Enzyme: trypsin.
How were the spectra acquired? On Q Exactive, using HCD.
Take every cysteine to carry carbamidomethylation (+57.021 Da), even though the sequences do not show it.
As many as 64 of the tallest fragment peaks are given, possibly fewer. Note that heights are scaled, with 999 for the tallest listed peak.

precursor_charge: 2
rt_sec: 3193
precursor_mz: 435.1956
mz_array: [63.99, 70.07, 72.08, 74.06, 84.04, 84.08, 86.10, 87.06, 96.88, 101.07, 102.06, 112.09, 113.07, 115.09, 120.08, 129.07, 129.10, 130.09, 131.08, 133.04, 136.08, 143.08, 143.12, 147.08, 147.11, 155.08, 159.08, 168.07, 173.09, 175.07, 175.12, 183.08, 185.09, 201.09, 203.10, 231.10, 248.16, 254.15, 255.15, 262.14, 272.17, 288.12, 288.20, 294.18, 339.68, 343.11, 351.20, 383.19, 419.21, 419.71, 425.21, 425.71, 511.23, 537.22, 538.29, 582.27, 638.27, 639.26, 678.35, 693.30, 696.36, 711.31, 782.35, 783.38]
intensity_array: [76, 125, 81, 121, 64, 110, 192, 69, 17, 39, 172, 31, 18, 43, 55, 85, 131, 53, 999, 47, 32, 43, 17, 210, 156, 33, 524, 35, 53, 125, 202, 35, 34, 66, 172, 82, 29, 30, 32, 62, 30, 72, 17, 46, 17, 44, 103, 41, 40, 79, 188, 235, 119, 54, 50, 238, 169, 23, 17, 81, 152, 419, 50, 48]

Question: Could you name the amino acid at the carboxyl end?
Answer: Lysine, written K.

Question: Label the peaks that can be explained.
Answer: y_1 at 147.11, y_2 at 294.18, y_3 at 351.20, y_4 at 511.23, y_5 at 582.27, y_6 at 711.31, y_7 at 782.35, b_2 at 159.08, b_3 at 288.12, y_1-H2O at 129.10, y_1-NH3 at 130.09, y_6-H2O at 693.30, a_2 at 131.08, int AE-CO at 173.09, int AE-H2O at 183.08, int AE at 201.09, immonium E-H2O at 84.04, immonium K-NH3 at 84.08, immonium E at 102.06, immonium F at 120.08, immonium C(cam) at 133.04

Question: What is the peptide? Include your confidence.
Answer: SAEACGFK 0.99

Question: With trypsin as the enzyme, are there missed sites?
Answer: No site was missed.